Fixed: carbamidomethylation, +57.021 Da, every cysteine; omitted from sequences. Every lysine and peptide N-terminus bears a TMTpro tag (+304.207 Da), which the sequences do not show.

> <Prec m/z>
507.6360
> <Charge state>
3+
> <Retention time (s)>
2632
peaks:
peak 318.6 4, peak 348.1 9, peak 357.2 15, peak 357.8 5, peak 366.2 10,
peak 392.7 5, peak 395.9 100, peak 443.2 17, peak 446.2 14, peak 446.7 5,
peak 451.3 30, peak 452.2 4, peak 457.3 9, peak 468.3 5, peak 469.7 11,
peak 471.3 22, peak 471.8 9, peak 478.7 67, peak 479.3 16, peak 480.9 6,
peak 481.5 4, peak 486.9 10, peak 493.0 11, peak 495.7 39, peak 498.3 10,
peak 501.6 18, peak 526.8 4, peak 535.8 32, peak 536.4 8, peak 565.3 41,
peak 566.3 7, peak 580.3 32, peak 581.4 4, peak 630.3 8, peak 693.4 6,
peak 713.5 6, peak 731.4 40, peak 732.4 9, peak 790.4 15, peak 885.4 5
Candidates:
1. HSTTPIEK (99%)
PTMs: only the fixed ones
Precursor error: +0.4 ppm
Intensity explained: 55%
Bond coverage: 5 of 7
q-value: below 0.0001
Order not shown by the fragments: H1-T3
Assignments: 357.2 (b4-H2O++) | 366.2 (b4++) | 395.9 (y4++) | 446.2 (y5++) | 451.3 (y1) | 452.2 (y1 isotope) | 471.3 (b6++) | 501.6 (precursor-H2O+++) | 526.8 (b7-H2O++) | 535.8 (b7++) | 580.3 (y2) | 581.4 (y2 isotope) | 630.3 (b3) | 693.4 (y3) | 713.5 (b4-H2O) | 731.4 (b4) | 732.4 (b4 isotope) | 790.4 (y4)

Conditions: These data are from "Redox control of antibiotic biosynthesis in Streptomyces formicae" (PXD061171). The sample originates from Streptomyces formicae. Conditions of this sample: material: whole-cell biomass; medium: SFM agar; time: 5 days growth. Peptides were generated by digestion with trypsin. Recorded with CID fragmentation (instrument: Orbitrap Eclipse). The fragment scans are low resolution (about ±0.5 m/z).